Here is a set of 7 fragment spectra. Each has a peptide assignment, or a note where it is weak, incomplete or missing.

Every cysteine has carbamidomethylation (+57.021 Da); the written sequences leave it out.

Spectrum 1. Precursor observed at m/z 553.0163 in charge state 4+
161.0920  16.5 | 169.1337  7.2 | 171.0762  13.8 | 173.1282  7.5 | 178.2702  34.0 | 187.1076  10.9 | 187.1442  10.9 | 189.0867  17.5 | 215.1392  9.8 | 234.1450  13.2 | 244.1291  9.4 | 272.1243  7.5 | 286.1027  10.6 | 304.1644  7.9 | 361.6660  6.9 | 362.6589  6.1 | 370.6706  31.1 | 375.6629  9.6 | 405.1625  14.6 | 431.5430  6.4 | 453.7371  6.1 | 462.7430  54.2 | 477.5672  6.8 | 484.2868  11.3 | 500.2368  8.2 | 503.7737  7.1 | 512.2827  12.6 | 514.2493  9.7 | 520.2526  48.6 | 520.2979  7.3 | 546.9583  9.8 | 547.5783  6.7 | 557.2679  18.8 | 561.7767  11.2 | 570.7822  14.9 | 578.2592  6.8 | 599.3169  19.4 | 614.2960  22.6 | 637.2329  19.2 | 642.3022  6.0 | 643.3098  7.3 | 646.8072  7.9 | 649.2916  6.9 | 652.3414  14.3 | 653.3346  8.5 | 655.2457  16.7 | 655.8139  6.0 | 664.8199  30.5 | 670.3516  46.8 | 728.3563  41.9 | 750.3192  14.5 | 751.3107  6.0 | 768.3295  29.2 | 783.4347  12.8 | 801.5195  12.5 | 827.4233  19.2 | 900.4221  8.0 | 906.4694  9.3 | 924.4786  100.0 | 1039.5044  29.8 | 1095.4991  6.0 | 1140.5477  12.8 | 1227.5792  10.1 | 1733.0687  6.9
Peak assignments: 234.1450: y2, 484.2868: y4, 599.3169: y5, 728.3563: y6, 827.4233: y7, 924.4786: y8, 462.7430: y8(2+), 1039.5044: y9, 520.2526: y9(2+), 1140.5477: y10, 570.7822: y10(2+), 1227.5792: y11, 614.2960: y11(2+), 664.8199: y12(2+), 655.2457: b6, 768.3295: b7, 906.4694: y8-H2O, 453.7371: y8-H2O(2+), 561.7767: y10-H2O(2+), 655.8139: y12-H2O(2+), 557.2679: b6-H3PO4, 637.2329: b6-H2O, 670.3516: b7-H3PO4, 750.3192: b7-H2O, 751.3107: b7-NH3, 375.6629: b7-H2O(2+), 783.4347: b8-H3PO4, 161.0920: TS-CO internal, 171.0762: TS-H2O internal, 187.1442: IT-CO internal, 189.0867: TS internal, 215.1392: IT internal, 405.1625: TSTD internal, 578.2592: PVEDH internal
Matches:
1. ASKS(ph)NSLITSTDPVEDHISK (prob. 0.60)
2. AS(ph)KSNSLITSTDPVEDHISK (prob. 0.40)

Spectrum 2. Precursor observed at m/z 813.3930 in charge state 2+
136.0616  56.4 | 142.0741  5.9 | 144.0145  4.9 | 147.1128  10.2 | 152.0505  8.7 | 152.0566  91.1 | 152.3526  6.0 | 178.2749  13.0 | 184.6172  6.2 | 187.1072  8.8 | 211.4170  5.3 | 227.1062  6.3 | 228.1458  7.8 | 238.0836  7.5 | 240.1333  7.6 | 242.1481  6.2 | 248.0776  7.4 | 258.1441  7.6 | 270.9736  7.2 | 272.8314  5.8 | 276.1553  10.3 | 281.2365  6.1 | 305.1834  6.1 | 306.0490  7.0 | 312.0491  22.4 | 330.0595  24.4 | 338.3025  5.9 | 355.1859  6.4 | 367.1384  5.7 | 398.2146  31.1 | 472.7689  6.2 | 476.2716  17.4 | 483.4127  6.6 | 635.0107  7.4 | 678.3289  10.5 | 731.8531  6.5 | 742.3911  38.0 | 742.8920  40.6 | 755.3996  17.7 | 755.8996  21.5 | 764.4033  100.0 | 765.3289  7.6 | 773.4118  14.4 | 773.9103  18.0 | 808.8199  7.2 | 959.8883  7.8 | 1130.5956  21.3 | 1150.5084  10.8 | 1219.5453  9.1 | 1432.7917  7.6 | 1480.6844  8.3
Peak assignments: no assignments
Matches: none found

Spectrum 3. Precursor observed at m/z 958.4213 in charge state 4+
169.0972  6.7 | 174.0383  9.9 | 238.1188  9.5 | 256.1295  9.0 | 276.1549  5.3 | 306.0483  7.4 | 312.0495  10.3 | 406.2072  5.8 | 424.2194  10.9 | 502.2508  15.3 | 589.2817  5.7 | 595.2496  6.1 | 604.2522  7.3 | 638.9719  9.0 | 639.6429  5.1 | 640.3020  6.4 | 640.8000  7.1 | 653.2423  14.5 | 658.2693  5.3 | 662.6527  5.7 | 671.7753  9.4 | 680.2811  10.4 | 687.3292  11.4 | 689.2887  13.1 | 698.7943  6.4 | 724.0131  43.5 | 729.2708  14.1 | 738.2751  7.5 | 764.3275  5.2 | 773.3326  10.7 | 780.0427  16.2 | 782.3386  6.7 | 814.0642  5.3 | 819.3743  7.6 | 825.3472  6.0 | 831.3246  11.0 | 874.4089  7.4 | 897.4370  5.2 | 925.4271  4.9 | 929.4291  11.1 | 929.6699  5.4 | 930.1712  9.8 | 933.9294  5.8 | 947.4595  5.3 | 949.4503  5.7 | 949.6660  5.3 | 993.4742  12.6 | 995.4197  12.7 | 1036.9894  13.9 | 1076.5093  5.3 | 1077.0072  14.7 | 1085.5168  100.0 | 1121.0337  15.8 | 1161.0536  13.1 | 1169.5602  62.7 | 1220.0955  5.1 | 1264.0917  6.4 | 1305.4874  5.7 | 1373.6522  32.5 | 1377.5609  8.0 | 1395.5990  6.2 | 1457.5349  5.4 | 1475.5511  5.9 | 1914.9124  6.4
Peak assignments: no assignments
Matches: unknown

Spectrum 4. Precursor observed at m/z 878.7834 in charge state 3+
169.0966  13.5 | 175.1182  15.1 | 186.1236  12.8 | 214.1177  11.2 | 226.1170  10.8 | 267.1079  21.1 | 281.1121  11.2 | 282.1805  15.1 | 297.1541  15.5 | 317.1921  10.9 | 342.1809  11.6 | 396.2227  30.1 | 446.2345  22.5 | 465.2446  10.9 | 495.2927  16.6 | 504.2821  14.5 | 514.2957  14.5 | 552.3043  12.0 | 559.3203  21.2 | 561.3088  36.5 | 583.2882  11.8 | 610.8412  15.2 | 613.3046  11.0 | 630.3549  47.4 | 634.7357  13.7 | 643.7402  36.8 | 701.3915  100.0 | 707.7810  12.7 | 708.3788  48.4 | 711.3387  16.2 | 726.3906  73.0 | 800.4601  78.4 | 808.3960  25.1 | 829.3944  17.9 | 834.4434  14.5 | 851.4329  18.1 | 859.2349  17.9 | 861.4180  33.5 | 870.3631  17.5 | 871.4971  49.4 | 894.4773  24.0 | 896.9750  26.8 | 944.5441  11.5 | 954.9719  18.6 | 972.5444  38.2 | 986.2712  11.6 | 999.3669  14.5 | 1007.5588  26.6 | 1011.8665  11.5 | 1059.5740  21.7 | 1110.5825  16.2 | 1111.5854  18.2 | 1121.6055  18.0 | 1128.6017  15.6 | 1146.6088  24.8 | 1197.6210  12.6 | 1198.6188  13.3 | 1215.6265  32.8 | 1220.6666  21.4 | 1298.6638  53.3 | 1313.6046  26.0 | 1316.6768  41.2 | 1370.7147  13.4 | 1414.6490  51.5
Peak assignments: 175.1182: y1, 317.1921: y3, 446.2345: y4, 559.3203: y5, 630.3549: y6, 701.3915: y7, 800.4601: y8, 871.4971: y9, 972.5444: y10, 1059.5740: y11, 1146.6088: y12, 1313.6046: y13, 1414.6490: y14, 954.9719: y19(2+), 267.1079: b2, 613.3046: b5, 726.3906: b6, 894.4773: b8, 1007.5588: b9, 504.2821: b9(2+), 1121.6055: b10, 561.3088: b10(2+), 1220.6666: b11, 610.8412: b11(2+), 1128.6017: y12-H2O, 1215.6265: y13-H3PO4, 1316.6768: y14-H3PO4, 708.3788: b6-H2O, 552.3043: b10-H2O(2+), 1110.5825: b22-H3PO4(2+), 169.0966: PA internal, 186.1236: NV-CO internal, 214.1177: NV internal, 282.1805: AIP internal, 396.2227: PAIN internal, 495.2927: PAINV internal
Matches:
1. EHKFAIPAINVTS(ph)SSTAVAALEAAR (prob. 0.55)
2. EHKFAIPAINVTSS(ph)STAVAALEAAR (prob. 0.35)
3. EHKFAIPAINVTSSS(ph)TAVAALEAAR (prob. 0.10)

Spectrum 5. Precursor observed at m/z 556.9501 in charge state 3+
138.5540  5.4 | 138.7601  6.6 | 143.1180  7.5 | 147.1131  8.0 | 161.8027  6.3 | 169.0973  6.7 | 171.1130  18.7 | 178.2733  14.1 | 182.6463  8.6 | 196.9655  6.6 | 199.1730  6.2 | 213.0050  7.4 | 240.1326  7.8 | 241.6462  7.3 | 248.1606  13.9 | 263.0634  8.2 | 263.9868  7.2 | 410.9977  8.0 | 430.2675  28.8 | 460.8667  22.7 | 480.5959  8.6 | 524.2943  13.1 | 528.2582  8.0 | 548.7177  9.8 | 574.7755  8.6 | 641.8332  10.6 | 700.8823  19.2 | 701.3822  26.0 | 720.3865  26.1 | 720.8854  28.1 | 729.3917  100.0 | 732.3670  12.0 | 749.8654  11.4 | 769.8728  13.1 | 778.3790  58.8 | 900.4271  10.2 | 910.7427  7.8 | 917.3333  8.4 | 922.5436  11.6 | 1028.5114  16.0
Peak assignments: 147.1131: y1, 248.1606: y2, 641.8332: y10(2+), 749.8654: y12(2+), 778.3790: y13(2+), 171.1130: b2, 900.4271: b8, 430.2675: y4-H3PO4, 922.5436: y8-H3PO4, 700.8823: y12-H3PO4(2+), 729.3917: y13-H3PO4(2+), 769.8728: y13-NH3(2+), 240.1326: b3-H2O, 143.1180: a2, 524.2943: precursor-H3PO4(3+), 528.2582: YHNL internal, 701.3822: y12-H3PO4(2+) isotope
Matches:
1. IGSEVYHNLKS(ph)LTK (prob. 0.90)
2. IGSEVYHNLKSLT(ph)K (prob. 0.10)
Monoisotopic mass: 1667.8284 Da
Mass error: +0.0 ppm
Bond coverage: 6 of 13

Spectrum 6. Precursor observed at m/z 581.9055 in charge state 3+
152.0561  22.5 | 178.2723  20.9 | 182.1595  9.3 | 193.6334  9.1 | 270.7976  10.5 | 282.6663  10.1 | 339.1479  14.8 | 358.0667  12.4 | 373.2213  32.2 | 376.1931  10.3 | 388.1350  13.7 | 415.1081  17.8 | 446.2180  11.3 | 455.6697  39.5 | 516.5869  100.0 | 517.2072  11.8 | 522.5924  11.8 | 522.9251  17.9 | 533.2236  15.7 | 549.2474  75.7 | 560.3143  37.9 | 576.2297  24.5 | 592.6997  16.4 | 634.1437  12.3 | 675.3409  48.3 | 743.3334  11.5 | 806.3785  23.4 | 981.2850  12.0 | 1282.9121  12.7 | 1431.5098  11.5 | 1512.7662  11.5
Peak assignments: 376.1931: y3, 560.3143: y5, 675.3409: y6, 806.3785: y7, 1431.5098: y11, 388.1350: b5(2+), 592.6997: b8(2+), 339.1479: b5-H3PO4(2+), 549.2474: precursor-H3PO4(3+), 576.2297: precursor-NH3(3+)
Matches:
1. RRS(ph)T(ph)NYMDALNSR (prob. 0.99)
Monoisotopic mass: 1742.6961 Da
Mass error: -0.8 ppm
Bond coverage: 6 of 12

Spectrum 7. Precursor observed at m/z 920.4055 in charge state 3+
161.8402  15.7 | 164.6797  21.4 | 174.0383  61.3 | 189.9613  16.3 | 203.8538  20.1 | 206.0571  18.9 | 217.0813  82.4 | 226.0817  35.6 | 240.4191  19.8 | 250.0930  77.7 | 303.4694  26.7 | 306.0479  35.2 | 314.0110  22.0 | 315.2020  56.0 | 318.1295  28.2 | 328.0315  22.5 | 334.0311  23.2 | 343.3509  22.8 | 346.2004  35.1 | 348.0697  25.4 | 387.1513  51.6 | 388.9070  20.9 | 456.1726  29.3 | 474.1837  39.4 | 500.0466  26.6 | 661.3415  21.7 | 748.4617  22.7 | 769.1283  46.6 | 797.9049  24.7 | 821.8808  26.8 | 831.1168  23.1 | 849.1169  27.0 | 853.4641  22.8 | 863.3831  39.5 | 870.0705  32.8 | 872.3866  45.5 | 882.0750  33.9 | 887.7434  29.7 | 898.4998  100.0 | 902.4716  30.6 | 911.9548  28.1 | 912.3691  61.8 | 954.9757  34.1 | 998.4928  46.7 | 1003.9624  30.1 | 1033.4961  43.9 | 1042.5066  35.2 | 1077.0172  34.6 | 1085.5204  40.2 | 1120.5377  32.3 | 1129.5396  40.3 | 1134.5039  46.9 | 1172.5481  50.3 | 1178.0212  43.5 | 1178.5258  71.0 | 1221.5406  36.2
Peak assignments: no assignments
Matches: not identified

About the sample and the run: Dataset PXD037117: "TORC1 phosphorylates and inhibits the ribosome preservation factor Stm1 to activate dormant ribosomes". Organisms in this study: Saccharomyces cerevisiae and Homo sapiens. Mass spectrometer: Orbitrap Fusion Lumos.